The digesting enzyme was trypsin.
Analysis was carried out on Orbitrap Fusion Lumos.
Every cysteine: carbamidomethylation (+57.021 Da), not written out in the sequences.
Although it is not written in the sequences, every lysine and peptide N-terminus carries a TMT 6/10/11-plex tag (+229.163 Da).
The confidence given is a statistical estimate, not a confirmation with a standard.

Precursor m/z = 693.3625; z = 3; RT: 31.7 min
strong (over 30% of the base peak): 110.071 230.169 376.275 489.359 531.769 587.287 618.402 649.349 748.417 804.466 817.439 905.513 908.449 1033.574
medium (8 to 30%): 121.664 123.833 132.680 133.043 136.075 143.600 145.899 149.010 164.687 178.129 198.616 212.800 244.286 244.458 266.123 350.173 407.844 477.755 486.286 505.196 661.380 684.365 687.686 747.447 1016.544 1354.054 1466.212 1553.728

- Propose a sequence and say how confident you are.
  GQAYVCHQTGEELK [0.99]

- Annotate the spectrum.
  376.28 [y1] | 489.36 [y2] | 618.40 [y3] | 747.45 [y4] | 804.47 [y5] | 905.51 [y6] | 1033.57 [y7] | 486.29 [b3] | 649.35 [b4] | 748.42 [b5] | 908.45 [b6] | 587.29 [b8++] | 1016.54 [y7-NH3] | 687.69 [parent-NH3+++] | 266.12 [int HQ] | 110.07 [H immonium] | 133.04 [C(cam) immonium] | 136.08 [Y immonium] | 230.17 [whole tag]

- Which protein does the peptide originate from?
  glutamine--tRNA ligase (QARS1, A0ABI8ASW9), residues 353 to 366.

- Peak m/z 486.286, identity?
  The peak at m/z 486.286 belongs to b3, i.e. the first 3 residues (GQA), charge 1+.

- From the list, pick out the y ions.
  y1, y2, y3, y4, y5, y6 and y7.